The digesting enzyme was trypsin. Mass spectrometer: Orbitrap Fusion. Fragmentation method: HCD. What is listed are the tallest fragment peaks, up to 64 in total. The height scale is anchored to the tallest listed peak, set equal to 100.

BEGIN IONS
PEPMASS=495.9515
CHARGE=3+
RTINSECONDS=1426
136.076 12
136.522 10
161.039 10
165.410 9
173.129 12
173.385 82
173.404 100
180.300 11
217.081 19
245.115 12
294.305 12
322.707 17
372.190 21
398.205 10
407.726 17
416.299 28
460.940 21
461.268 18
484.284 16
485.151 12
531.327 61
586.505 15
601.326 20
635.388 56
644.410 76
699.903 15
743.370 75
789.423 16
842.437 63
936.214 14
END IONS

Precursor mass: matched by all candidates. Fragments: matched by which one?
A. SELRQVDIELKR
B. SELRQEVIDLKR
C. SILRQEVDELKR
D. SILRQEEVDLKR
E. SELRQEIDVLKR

B, sequence SELRQEVIDLKR. The matched b and y ions number 4 for A, 10 for B, 2 for C, 3 for D and 6 for E.

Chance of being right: 99%
Peak assignments:
217.081 b2
322.707 y5(2+)
372.190 b6(2+)
416.299 y3
531.327 y4
635.388 y10(2+)
644.410 y5
699.903 y11(2+)
743.370 b6
842.437 b7